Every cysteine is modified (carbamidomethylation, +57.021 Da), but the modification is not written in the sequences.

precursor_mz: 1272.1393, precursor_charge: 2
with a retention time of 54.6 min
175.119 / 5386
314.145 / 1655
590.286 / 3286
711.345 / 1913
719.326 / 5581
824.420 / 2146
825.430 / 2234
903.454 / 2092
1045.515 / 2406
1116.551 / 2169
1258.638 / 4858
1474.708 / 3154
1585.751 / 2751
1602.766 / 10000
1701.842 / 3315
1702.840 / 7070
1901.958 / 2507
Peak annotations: y(1) 175.119; y(5) 590.286; y(6) 719.326; y(8) 903.454; y(10) 1045.515; y(11) 1116.551; y(13) 1258.638; y(15) 1474.708; y(16) 1602.766; y(17) 1701.842; y(19) 1901.958; y(16)-NH3 1585.751; b(7)-H2O 711.345; b(8)-H2O 824.420; int QNA 314.145; b(8)-H2O M+1 825.430
First choice: VTQQNASLVQESAAAAAALEEQASR [90%]
Calculated mass: 2542.2623 Da
Error: +0.7 ppm
Explained intensity: 89%
Cleavages seen: 11 of 24
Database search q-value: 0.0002
Residues the ladder does not order: V1-A6, S7-L8, E11-S12, A18-L19, E21-S24

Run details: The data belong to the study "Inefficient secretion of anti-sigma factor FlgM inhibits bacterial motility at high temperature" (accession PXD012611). The sample is from Escherichia coli. Experimental condition: run type: fraction series; material: cells; pool: peptides of all growth temperatures (37°C and 42°C); extract: high pH reversed-phase peptide fraction. Digested with trypsin. The experiment used Q Exactive as its mass spectrometer.